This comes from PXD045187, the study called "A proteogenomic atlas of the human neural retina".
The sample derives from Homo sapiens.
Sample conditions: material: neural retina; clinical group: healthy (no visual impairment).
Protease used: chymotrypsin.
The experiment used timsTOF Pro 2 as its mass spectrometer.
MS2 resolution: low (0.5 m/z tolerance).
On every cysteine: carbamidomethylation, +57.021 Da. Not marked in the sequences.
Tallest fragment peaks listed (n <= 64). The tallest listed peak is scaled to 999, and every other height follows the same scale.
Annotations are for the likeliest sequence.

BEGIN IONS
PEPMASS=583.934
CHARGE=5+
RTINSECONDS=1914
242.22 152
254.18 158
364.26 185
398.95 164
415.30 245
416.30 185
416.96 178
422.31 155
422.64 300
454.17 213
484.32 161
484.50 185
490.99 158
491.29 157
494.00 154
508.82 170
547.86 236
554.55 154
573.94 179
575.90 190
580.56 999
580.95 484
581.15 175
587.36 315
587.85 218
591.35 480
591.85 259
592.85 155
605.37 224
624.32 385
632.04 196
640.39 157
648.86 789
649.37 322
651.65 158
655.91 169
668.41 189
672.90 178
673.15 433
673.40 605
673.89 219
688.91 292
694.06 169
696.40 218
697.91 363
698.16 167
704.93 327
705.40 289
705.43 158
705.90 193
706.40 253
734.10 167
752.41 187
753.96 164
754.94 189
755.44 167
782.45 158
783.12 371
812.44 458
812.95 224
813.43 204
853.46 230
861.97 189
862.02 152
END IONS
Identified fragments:
m/z 624.32: y6
m/z 752.41: y7 +K
m/z 853.46: y8 +T
m/z 591.35: y11^2+ +SIK
m/z 648.86: y12^2+ +D
m/z 754.94: y14^2+ +VL
m/z 812.44: y15^2+ +D
m/z 861.97: y16^2+ +V
m/z 668.41: b7
m/z 753.96: b15^2+
m/z 547.86: b11^2+ or y10^2+
m/z 580.56: parent-18^5+
Possible identities:
1. KVGSAKPGLQKVVDVLDSIKTKGKSADF, 99%
Elemental formula: C130H223N35O40
Calculated mass: 2914.6492 Da
Intensity explained: 28%
Cleavages seen: 10 of 27
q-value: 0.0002
Organism: Homo sapiens